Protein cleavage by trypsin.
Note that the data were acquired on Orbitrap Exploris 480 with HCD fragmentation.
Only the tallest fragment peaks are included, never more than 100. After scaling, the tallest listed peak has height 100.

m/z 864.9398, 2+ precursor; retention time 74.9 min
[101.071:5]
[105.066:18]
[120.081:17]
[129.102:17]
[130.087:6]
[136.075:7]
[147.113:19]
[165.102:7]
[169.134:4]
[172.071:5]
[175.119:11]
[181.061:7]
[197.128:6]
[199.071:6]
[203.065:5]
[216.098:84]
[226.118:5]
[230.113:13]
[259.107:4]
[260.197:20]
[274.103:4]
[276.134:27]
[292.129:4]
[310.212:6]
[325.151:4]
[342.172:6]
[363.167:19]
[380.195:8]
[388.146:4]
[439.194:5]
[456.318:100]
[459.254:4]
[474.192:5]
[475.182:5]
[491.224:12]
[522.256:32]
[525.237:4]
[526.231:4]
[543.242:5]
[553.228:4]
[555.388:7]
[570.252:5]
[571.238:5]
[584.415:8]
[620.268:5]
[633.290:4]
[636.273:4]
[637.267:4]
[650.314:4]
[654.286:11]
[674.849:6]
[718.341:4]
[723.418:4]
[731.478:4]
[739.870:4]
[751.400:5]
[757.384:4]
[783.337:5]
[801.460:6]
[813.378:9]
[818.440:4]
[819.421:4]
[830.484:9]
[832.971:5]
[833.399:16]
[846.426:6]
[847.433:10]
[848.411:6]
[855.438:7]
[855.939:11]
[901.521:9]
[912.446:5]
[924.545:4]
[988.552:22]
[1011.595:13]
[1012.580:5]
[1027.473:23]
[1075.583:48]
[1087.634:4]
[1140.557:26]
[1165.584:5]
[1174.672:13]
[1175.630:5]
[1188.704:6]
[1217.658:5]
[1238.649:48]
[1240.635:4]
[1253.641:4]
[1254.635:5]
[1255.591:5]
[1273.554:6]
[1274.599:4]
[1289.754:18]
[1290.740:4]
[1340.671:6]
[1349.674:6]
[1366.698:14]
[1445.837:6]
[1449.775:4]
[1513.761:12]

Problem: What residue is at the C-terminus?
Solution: Lysine, written K.

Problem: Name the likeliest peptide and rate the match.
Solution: SQFQYSSAM[+15.9949]QVPVLK (fairly high)

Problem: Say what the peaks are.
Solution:
mz,ion
101.071,Imm-Q
120.081,Imm-F
129.102,y1-H2O
130.087,y1-NH3
136.075,Imm-Y
147.113,y1
169.134,internal-VP-CO
197.128,internal-VP
199.071,b2-NH3
216.098,b2
260.197,y2
276.134,internal-QF
292.129,internal-QY
310.212,internal-PVL
363.167,b3
456.318,y4
474.192,b4-NH3
491.224,b4
526.231,internal-FQYS
555.388,y5
636.273,b5-H2O
637.267,b5-NH3
654.286,b5
674.849,y12-H2O 2+
757.384,y13 2+
830.484,y7
855.939,prec-H2O 2+
901.521,y8
924.545,y9-CH4SO
988.552,y9
1075.583,y10
1238.649,y11
1273.554,b11
1349.674,y12-NH3
1366.698,y12
1449.775,y13-CH4SO
1513.761,y13